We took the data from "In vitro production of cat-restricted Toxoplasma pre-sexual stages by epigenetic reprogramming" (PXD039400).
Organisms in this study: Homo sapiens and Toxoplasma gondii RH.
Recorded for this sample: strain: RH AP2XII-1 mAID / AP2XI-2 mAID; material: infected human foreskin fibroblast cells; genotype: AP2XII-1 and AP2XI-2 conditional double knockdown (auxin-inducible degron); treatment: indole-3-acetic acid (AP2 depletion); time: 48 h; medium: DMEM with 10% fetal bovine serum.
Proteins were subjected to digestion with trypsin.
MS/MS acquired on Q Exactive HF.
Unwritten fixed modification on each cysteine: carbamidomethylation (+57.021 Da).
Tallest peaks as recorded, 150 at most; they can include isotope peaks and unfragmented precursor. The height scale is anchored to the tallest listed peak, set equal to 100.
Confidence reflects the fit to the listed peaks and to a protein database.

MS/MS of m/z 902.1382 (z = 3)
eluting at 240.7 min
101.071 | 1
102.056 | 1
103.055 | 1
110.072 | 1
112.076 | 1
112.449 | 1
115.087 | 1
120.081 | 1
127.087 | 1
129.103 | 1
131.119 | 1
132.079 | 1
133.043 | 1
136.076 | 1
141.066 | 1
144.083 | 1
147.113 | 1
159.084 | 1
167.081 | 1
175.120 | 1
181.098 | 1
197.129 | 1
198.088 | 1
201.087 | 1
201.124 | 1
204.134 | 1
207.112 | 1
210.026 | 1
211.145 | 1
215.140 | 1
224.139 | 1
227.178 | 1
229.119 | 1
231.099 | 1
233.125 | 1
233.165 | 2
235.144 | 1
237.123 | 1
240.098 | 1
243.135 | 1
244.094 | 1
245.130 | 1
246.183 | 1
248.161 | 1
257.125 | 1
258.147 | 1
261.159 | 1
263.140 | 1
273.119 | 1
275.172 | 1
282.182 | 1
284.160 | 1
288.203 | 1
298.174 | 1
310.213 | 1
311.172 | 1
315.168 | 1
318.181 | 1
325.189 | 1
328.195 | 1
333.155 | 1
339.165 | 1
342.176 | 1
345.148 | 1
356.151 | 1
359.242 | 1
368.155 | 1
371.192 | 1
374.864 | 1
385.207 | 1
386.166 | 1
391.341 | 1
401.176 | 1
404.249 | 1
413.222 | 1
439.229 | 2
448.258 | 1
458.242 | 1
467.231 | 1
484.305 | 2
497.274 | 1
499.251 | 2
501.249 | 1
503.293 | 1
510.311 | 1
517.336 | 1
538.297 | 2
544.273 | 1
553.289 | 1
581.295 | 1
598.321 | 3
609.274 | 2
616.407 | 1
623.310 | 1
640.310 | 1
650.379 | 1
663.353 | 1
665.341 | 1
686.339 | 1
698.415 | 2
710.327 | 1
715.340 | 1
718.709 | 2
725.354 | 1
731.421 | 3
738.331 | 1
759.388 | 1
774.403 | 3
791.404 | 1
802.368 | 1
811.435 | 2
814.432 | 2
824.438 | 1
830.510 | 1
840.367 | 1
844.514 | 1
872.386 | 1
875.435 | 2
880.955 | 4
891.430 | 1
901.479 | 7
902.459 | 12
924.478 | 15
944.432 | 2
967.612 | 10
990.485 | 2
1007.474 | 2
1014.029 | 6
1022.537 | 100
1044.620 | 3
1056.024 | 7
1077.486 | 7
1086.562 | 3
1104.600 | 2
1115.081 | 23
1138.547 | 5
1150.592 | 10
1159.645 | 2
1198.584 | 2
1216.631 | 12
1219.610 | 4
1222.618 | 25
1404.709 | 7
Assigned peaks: y1 +R = 175.120; y2 +L = 288.203; y3 +A = 359.242; y6 +PLE = 698.415; y8 +LR = 967.612; y8^2+ = 484.305; y13^2+ = 774.403; y15^2+ +NV = 880.955; y16^2+ +S = 924.478; y18^2+ +PV = 1022.537; y19^2+ +Q = 1086.562; y20^2+ +G = 1115.081; y21^2+ +A = 1150.592; y23^2+ +GS = 1222.618; b2 +FI = 261.159; b3 +G = 318.181; y18-NH3^2+ = 1014.029; b5-H2O = 458.242; a2 = 233.165; internal PV = 197.129; internal EA = 201.087; internal DL-CO = 201.124; internal PL = 211.145; internal LE-CO = 215.140; internal DL = 229.119; internal LE = 243.135; internal AGQ = 257.125; internal IGS = 258.147; internal GSAG = 273.119; internal PVS = 284.160; internal QPV = 325.189; internal PVSNV = 497.274; imm Q = 101.071; imm E = 102.056; imm F = 120.081; imm C(cam) = 133.043
Top candidate: FIGSAGQPVSNVCAFSDLRPLEALR
Certainty: fairly confident
Alternatives: n/a
PTMs: only the fixed ones; Calculated mass: 2703.3803 Da; Explained intensity: 62%; Backbone bonds with an ion: 14 of 24; Protein: DNA polymerase delta small subunit, putative (BN1205_021700, A0A0F7V1C5); Position in protein: 479-503; Order not shown by the fragments: F1-I2, P8-V9, N11-V12, C13-D17, L18-R19, P20-E22